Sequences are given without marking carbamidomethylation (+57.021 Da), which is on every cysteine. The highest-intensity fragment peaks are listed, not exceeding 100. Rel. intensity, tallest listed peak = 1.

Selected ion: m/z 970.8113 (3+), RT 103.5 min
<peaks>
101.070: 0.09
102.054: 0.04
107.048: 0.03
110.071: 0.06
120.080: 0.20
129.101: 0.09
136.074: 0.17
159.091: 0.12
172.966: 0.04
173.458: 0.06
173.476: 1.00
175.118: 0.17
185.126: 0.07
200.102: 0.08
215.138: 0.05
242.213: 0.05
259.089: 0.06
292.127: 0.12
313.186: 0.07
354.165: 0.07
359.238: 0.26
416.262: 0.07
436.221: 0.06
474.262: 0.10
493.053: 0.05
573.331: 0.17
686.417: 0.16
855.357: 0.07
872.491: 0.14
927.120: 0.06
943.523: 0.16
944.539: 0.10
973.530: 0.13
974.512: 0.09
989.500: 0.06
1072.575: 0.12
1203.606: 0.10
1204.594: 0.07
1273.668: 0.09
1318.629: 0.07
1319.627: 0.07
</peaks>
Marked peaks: imm(Q) at 101.07, imm(E) at 102.05, imm(F) at 120.08, imm(Y) at 136.07, imm(W) at 159.09, y1+ at 175.12, b2+ at 185.13, int. AQ at 200.10, int. YQ at 292.13, b3+ at 313.19, y3+ at 359.24, y4+ at 474.26, y5+ at 573.33, y6+ at 686.42, y7+ at 872.49, y8+ at 943.52, y9+ at 1072.58, y10+ at 1203.61, b11-NH3+ at 1204.59, y11+ at 1318.63, y11+ iso1 at 1319.63
Ranked matches:
- LAQAASLYQFQADANDMEAWLVDALR (0.90)
Formula: C129H196N34O41S | Error: +3.5 ppm | Backbone bonds with an ion: 12 of 25 | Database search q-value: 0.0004 | Organism: Homo sapiens | Observed mass: 2909.412 Da

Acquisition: Source organism: Homo sapiens. Phosphoproteome map of neuroanatomical regions of the human brain, comparing left and right hemispheres and regions. Tissue from each region and hemisphere was phospho-enriched and analysed by label-free LC-MS/MS. Experimental condition: material: brain, cerebellar vermis; hemisphere: left; extract: TiO2 phosphopeptide enrichment. Digestion protease: trypsin. Instrument and fragmentation method: Orbitrap Fusion, HCD.